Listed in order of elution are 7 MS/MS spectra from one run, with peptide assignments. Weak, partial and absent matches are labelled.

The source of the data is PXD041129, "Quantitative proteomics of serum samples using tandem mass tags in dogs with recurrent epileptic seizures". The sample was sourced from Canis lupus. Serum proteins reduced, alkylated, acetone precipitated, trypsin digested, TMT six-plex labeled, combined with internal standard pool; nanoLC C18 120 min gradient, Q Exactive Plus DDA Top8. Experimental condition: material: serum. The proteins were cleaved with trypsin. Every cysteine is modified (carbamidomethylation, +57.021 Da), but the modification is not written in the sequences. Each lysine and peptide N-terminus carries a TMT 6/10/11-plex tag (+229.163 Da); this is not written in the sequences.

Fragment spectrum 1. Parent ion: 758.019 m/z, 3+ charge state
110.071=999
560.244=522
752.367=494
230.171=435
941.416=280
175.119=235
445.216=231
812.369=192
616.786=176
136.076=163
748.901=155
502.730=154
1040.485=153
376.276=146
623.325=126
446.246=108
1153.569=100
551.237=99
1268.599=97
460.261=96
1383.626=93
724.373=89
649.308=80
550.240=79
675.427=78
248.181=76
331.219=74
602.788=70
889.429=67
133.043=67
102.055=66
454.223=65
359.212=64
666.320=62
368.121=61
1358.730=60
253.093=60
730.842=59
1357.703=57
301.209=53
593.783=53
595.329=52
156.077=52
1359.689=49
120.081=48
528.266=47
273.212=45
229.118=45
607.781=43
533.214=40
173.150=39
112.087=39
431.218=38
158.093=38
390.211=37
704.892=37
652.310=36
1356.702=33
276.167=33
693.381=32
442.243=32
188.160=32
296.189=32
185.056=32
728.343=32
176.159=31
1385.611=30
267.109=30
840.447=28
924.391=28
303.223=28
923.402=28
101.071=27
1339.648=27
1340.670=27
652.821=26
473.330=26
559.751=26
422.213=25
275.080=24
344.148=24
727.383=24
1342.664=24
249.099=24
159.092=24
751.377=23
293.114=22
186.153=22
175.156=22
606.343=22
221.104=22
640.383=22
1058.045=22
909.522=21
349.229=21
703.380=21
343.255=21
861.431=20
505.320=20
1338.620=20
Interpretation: ETYEHN[Deamidated]DLVEYVCNTR 99%
PTMs: deamidation on N6; Organism: Canis lupus
Assignments:
| m/z | ion |
|---|---|
| 110.071 | Imm-H |
| 560.244 | b7++ |
| 752.367 | b4 |
| 230.171 | cleaved tag |
| 941.416 | y7 |
| 175.119 | y1 |
| 445.216 | b5++ |
| 812.369 | y6 |
| 616.786 | b8++ |
| 136.076 | Imm-Y |
| 502.730 | b6++ |
| 1040.485 | y8 |
| 623.325 | b3 |
| 1153.569 | y9 |
| 551.237 | b7-H2O++ |
| 1268.599 | y10 |
| 460.261 | b2 |
| 1383.626 | y11 |
| 724.373 | a4 |
| 649.308 | y5 |
| 550.240 | y4 |
| 331.219 | a1 |
| 889.429 | b5 |
| 133.043 | Imm-C(cam) |
| 102.055 | Imm-E |
| 359.212 | b1 |
| 666.320 | b9++ |
| 368.121 | int(HN[Deamidated]D) |
| 253.093 | int(HN[Deamidated]) |
| 730.842 | b10++ |
| 595.329 | a3 |
| 229.118 | int(DL) |
| 607.781 | b8-H2O++ |
| 533.214 | y4-NH3 |
| 112.087 | Imm-R-NH3 |
| 158.093 | y1-NH3 |
| 390.211 | y3 |
| 276.167 | y2 |
| 267.109 | y4-NH3++ |
| 924.391 | y7-NH3 |
| 923.402 | y7-H2O |
| 275.080 | int(CN) |
| 344.148 | int(N[Deamidated]DL) |
| 293.114 | int(YE) |
| 861.431 | a5 |

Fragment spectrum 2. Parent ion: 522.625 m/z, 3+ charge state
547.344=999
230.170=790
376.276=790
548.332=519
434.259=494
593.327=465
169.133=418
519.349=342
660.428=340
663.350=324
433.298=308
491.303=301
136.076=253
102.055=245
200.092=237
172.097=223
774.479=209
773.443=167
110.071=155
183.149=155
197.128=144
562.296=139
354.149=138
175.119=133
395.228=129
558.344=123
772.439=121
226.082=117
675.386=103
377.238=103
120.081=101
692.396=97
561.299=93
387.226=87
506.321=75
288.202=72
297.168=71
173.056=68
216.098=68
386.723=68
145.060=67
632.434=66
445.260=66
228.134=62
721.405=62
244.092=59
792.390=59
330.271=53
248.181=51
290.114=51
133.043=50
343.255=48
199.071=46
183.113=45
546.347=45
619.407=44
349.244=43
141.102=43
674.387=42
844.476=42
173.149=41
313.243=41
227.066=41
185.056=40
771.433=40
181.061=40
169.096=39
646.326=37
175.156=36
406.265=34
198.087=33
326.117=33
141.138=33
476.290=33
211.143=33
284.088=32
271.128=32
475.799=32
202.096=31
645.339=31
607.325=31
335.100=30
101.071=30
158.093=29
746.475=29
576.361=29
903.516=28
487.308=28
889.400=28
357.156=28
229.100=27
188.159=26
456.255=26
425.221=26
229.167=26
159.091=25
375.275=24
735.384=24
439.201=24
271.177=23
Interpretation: FGLLNEN[Deamidated]GDK 90%
PTMs: deamidation on N7
Assignments:
| m/z | ion |
|---|---|
| 547.344 | b3 |
| 230.170 | cleaved tag |
| 376.276 | y1 |
| 434.259 | b2 |
| 519.349 | a3 |
| 660.428 | b4 |
| 663.350 | y4 |
| 491.303 | y2 |
| 102.055 | Imm-E |
| 377.238 | b1 |
| 120.081 | Imm-F |
| 632.434 | a4 |
| 792.390 | y5 |
| 349.244 | a1 |
| 646.326 | y4-NH3 |
| 406.265 | a2 |
| 645.339 | y4-H2O |
| 903.516 | b6 |

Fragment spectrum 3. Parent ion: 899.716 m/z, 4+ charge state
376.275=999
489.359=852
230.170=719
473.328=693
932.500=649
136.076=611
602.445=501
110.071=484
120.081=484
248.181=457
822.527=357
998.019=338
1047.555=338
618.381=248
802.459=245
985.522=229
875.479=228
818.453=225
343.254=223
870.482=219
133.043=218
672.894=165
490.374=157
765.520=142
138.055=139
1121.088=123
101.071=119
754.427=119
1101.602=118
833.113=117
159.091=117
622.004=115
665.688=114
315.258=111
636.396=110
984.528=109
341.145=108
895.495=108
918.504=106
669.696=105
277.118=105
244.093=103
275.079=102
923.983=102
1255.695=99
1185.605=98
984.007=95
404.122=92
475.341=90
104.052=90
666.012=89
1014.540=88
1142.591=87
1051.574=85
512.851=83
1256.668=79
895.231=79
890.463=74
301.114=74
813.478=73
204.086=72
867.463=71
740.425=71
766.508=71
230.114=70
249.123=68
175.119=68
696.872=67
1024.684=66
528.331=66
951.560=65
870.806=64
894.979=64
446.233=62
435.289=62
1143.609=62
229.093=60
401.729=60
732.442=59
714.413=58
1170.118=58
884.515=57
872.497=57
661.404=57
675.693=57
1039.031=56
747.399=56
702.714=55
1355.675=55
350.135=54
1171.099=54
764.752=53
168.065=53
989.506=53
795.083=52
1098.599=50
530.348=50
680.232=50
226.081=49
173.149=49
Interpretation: IISGLRPTYNYQNNMVFECN[Deamidated]EGYILK 55%; or IISGLRPTYNYQNNMVFECNEGYILK isolated at M+1 30%
The extra dalton could be deamidation or an isotope peak.
Assignments (top candidate):
| m/z | ion |
|---|---|
| 376.275 | y1 |
| 489.359 | y2 |
| 230.170 | cleaved tag |
| 932.500 | b14++ |
| 136.076 | Imm-Y |
| 602.445 | y3 |
| 120.081 | Imm-F |
| 822.527 | y5 |
| 998.019 | b15++ |
| 1047.555 | b16++ |
| 875.479 | b13++ |
| 818.453 | b12++ |
| 343.254 | b1 |
| 133.043 | Imm-C(cam) |
| 672.894 | b10++ |
| 1121.088 | b17++ |
| 101.071 | Imm-Q |
| 754.427 | b11++ |
| 315.258 | a1 |
| 277.118 | int(FE) |
| 923.983 | b14-NH3++ |
| 1185.605 | b18++ |
| 104.052 | Imm-M |
| 249.123 | int(FE-CO) |
| 951.560 | y6 |
| 435.289 | b6++ |
| 229.093 | int(NN) |
| 1039.031 | b16-NH3++ |
| 1355.675 | y9 |
| 350.135 | int(EGY) |
| 989.506 | b15-NH3++ |

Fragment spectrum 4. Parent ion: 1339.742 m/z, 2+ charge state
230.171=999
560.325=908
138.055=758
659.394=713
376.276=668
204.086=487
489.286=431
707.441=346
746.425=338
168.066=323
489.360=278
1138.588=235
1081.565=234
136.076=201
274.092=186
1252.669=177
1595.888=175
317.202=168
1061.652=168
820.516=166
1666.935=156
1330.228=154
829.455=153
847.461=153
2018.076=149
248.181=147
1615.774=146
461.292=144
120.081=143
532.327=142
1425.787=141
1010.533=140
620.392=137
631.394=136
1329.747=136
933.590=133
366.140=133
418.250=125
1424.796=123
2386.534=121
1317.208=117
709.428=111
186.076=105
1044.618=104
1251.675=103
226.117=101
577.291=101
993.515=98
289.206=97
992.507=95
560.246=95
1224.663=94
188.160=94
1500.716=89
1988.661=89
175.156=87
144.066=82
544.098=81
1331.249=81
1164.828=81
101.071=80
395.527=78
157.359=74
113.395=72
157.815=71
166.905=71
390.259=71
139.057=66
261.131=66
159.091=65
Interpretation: STAAVSTYAGIFTDQLLSMLK isolated at M+3 75%; or STAAVSTYAGIFTDQ[Deamidated]LLSMLK isolated at M+2 25%
The extra dalton could be deamidation or an isotope peak.
Organism: Canis lupus
Assignments (top candidate):
| m/z | ion |
|---|---|
| 230.171 | cleaved tag |
| 560.325 | b4 |
| 659.394 | b5 |
| 376.276 | y1 |
| 489.286 | b3 |
| 707.441 | y4 |
| 746.425 | b6 |
| 489.360 | y2 |
| 1138.588 | b10 |
| 1081.565 | b9 |
| 136.076 | Imm-Y |
| 1252.669 | b11 M+1 |
| 317.202 | b1 |
| 1061.652 | y7 |
| 820.516 | y5 |
| 829.455 | b7-H2O |
| 847.461 | b7 |
| 461.292 | a3 |
| 120.081 | Imm-F |
| 532.327 | a4 |
| 1425.787 | y10 M+1 |
| 1010.533 | b8 |
| 620.392 | y3 |
| 631.394 | a5 |
| 1329.747 | precursor-NH3++ |
| 933.590 | y6 |
| 418.250 | b2 |
| 1424.796 | y10 |
| 1044.618 | y7-NH3 |
| 1251.675 | b11 |
| 993.515 | b8-H2O M+1 |
| 289.206 | a1 |
| 992.507 | b8-H2O |
| 101.071 | Imm-Q |
| 390.259 | a2 |

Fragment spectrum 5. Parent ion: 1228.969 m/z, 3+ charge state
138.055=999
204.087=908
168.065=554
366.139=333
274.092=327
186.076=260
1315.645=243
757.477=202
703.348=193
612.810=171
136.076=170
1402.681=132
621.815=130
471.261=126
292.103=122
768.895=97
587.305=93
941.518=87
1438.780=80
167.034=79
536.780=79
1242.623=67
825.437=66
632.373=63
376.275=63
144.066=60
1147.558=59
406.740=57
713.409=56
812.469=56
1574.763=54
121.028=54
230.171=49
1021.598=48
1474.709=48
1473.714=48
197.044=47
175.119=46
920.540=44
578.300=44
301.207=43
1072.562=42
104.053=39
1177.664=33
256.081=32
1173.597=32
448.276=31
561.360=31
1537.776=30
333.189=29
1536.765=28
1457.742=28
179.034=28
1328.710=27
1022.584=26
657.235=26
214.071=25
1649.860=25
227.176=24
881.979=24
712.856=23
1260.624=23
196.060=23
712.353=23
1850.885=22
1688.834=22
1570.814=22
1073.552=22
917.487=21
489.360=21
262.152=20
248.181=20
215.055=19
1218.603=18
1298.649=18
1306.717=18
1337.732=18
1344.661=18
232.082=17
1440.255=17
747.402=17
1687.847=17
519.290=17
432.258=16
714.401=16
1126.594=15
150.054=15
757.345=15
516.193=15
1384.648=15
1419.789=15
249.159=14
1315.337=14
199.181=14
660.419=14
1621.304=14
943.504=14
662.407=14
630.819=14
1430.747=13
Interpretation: APSVEVEMTSYLLLAYLTASPAPSSEDLSVASR isolated at M+1 99%
PTMs: only the fixed ones
Assignments:
| m/z | ion |
|---|---|
| 1315.645 | y13 |
| 136.076 | Imm-Y |
| 1402.681 | y14 |
| 941.518 | b7 |
| 1242.623 | b10-H2O |
| 632.373 | y6 |
| 1147.558 | y11 |
| 713.409 | b5 |
| 812.469 | b6 |
| 1574.763 | y16 |
| 230.171 | cleaved tag |
| 1474.709 | y15 M+1 |
| 1473.714 | y15 |
| 175.119 | y1 |
| 301.207 | b1 |
| 1072.562 | b8 |
| 104.053 | Imm-M |
| 1173.597 | b9 |
| 1537.776 | b12 M+1 |
| 333.189 | y3 |
| 1536.765 | b12 |
| 1649.860 | b13 |
| 1260.624 | b10 |
| 1850.885 | y18 |
| 262.152 | y2 |
| 1218.603 | y12 |
| 747.402 | y7 |
| 1687.847 | y17 |
| 519.290 | y5 |
| 432.258 | y4 |
| 1384.648 | y14-H2O |

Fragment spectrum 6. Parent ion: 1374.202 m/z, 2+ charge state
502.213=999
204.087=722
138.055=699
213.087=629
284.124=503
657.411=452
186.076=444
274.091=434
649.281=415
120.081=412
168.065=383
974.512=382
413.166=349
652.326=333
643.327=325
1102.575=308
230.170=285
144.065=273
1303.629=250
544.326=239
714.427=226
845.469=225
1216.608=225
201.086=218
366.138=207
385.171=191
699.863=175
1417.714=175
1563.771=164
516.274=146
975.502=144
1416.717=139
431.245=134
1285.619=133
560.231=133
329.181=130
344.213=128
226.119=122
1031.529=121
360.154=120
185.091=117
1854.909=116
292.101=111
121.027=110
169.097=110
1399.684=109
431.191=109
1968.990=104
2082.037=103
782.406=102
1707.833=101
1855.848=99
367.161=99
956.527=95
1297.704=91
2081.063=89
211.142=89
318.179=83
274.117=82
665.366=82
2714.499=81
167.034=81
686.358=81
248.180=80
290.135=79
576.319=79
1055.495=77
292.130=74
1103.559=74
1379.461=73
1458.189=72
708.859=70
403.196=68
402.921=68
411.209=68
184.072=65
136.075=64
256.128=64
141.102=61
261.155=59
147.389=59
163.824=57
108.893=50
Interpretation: NSLLGMEGANSIFSGFLLFP[Oxidation]DAEA isolated at M+2 65%
Assignments:
| m/z | ion |
|---|---|
| 657.411 | b4 |
| 120.081 | Imm-F |
| 974.512 | b7 |
| 1102.575 | b9 |
| 230.170 | cleaved tag |
| 1303.629 | b11 |
| 544.326 | b3 |
| 714.427 | b5 |
| 845.469 | b6 |
| 1216.608 | b10 |
| 201.086 | y2-H2O |
| 1417.714 | b12 M+1 |
| 1563.771 | b13 |
| 1416.717 | b12 |
| 431.245 | b2 |
| 1285.619 | b11-H2O |
| 344.213 | b1 |
| 1031.529 | b8 |
| 1854.909 | b16 |
| 1399.684 | b12-NH3 |
| 431.191 | int(LGME) |
| 1707.833 | b15 |
| 2081.063 | b18 |
| 318.179 | int(GFL) |
| 290.135 | y3 |

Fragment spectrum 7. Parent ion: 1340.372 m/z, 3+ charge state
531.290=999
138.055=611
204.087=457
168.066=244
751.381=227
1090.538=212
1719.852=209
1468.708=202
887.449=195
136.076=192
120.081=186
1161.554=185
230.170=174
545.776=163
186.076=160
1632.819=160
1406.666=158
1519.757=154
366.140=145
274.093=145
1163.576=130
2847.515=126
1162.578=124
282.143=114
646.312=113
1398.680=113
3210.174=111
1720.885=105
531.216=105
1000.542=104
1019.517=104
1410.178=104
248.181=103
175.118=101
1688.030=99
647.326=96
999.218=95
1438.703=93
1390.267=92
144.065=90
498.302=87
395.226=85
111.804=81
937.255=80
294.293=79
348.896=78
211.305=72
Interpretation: MLSESQNAASGTILSPTTLFGTLASFYLGALDPTASR isolated at M+1 90%
PTMs: only the fixed ones
Assignments:
| m/z | ion |
|---|---|
| 531.290 | y5 |
| 1090.538 | b8 |
| 1719.852 | b15 |
| 1468.708 | y14 |
| 887.449 | y9 |
| 136.076 | Imm-Y |
| 120.081 | Imm-F |
| 1161.554 | b9 |
| 230.170 | cleaved tag |
| 1632.819 | b14 |
| 1406.666 | b12 |
| 1519.757 | b13 |
| 1163.576 | y11 |
| 646.312 | y6 |
| 1720.885 | y34-NH3++ |
| 1000.542 | y10 |
| 1019.517 | b7 |
| 175.118 | y1 |
| 647.326 | y12-NH3++ |